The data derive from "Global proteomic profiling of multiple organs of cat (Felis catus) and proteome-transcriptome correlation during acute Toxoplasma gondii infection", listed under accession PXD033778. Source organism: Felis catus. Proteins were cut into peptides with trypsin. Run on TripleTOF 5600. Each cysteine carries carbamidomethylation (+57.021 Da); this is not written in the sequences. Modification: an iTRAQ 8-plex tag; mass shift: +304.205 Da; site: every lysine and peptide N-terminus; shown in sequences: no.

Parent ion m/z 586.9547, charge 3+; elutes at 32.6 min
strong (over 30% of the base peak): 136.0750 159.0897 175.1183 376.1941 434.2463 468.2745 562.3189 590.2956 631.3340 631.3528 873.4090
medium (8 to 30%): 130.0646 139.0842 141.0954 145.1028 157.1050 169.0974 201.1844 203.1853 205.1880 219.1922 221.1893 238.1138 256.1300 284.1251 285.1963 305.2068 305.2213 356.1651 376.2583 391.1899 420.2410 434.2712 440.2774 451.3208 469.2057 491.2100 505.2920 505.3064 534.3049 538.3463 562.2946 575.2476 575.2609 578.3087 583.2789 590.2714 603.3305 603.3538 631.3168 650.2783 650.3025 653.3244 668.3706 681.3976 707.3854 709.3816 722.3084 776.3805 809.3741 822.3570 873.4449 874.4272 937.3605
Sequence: YYPASPWVDNSR
Probability correct: 0.99
Molecular formula: C74[13C]7H115N20[15N]O23; Calculated monoisotopic mass: 1757.8680 Da; Precursor error: -14.6 ppm; Matched intensity: 33%; Bond coverage: 7 of 11; Protein match: VWFA domain-containing protein (CACNA2D1, A0ABI7YA92); Position in protein: 217-228; Order taken from the database: P3-S5, V8-D9, N10-S11
Fragment matches:
b1	468.2745
Y immonium	136.0750
W immonium	159.0897
y3	376.1941
y1	175.1183
y5	590.2956
b2	631.3340
y7	873.4090
a1	440.2774
y6	776.3805
a2	603.3538
PAS internal	256.1300